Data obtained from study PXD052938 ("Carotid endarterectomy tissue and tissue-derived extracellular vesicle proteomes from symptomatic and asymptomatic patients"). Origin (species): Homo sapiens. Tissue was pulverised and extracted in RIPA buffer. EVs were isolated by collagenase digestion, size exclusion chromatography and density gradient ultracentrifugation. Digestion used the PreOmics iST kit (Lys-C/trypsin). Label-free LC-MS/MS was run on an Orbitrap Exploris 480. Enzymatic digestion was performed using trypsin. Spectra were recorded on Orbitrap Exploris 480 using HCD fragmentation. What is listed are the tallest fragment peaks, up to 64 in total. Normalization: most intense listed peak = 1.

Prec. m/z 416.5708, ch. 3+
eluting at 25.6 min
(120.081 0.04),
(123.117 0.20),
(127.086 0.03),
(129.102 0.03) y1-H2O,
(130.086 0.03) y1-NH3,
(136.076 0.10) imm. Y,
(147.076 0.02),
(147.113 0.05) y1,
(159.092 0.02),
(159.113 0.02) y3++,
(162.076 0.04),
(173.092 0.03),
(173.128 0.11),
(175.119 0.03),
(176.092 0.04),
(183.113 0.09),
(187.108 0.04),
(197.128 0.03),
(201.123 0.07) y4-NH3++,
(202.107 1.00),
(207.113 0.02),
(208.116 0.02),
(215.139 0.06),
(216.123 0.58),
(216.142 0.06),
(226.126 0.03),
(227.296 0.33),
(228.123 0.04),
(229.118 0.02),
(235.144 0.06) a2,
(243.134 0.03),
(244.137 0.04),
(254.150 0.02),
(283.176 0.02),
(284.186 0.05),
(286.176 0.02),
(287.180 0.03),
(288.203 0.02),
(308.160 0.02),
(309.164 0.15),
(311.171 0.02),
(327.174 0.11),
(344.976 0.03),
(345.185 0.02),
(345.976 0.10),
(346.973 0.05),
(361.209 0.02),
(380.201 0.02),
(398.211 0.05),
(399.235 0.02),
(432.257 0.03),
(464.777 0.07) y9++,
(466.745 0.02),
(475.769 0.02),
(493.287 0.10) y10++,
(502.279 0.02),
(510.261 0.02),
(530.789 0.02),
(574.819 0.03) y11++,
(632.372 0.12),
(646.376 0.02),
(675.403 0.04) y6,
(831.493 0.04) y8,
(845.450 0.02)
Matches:
  VYGPGVEKTGLK	probable, 90%
Formula: C57H94N14O17
Theoretical neutral mass: 1246.6921 Da
Bonds covered: 7 of 11
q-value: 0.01
Source protein: Filamin-C (FLNC, Q14315)
Residues: 769-780
Observed mass: 1246.691 Da
Order not fixed by the main ion series: G5-V6, E7-T9, G10-L11